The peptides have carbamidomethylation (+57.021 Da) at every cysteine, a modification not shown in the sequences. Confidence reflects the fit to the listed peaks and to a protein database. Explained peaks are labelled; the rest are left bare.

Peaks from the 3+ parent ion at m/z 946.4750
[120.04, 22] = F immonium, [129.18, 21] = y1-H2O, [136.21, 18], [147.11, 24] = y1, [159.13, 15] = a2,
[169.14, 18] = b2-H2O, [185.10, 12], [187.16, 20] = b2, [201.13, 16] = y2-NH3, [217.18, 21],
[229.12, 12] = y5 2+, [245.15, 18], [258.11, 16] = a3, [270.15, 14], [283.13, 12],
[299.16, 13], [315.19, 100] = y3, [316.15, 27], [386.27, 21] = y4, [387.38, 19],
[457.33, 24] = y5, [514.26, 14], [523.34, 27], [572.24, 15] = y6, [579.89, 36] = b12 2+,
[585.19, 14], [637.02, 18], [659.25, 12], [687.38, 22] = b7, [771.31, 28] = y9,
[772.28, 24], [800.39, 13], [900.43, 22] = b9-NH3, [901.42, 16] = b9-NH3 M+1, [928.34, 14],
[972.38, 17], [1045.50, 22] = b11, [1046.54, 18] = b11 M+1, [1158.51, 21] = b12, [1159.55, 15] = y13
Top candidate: VSVGDKTETGALIM[Oxidation]IFDSADGAADAAPAK
P(correct): 90%
Alternatives: -
Mods: oxidation on M14
Chemical formula: C121H197N31O45S
Calculated mass: 2836.3801 Da
Precursor mass error: +8.1 ppm
Bond coverage: 11 of 28
Neutral mass: 2836.403 Da

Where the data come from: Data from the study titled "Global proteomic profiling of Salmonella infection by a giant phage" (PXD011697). Origin (species): Salmonella phage SPN3US. Sample conditions: material: cells; medium: M9CA medium with glucose. Enzymatic digestion was performed using trypsin. The peptides were measured on Orbitrap Fusion Lumos. Expect fragment mass errors of up to 0.5 m/z.